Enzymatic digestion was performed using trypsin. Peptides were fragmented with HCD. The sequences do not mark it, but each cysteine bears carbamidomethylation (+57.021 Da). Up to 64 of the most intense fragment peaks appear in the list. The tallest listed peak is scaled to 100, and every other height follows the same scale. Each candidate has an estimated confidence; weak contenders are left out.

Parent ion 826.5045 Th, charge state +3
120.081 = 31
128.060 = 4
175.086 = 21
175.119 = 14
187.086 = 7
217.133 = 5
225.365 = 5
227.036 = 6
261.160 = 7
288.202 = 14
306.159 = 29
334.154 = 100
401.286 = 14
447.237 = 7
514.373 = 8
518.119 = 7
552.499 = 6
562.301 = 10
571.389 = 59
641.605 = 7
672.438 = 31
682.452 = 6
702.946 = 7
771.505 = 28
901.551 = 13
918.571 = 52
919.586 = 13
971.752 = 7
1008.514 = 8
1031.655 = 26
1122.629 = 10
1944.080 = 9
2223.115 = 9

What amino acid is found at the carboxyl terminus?
Arginine (R).

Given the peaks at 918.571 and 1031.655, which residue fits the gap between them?
A difference of 113.084 is observed; it matches leucine or isoleucine (L/I), residue mass 113.084.

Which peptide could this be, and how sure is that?
* FWLPFGFILILVIFVTGLLLR	near certain

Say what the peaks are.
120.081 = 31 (F immonium)
128.060 = 4 (n/a)
175.086 = 21 (n/a)
175.119 = 14 (y1)
187.086 = 7 (n/a)
217.133 = 5 (n/a)
225.365 = 5 (n/a)
227.036 = 6 (n/a)
261.160 = 7 (int FI)
288.202 = 14 (y2)
306.159 = 29 (a2)
334.154 = 100 (b2)
401.286 = 14 (y3)
447.237 = 7 (b3)
514.373 = 8 (y4)
518.119 = 7 (n/a)
552.499 = 6 (n/a)
562.301 = 10 (int PFGFI)
571.389 = 59 (y5)
641.605 = 7 (n/a)
672.438 = 31 (y6)
682.452 = 6 (n/a)
702.946 = 7 (n/a)
771.505 = 28 (y7)
901.551 = 13 (y8-NH3)
918.571 = 52 (y8)
919.586 = 13 (n/a)
971.752 = 7 (n/a)
1008.514 = 8 (n/a)
1031.655 = 26 (y9)
1122.629 = 10 (n/a)
1944.080 = 9 (n/a)
2223.115 = 9 (n/a)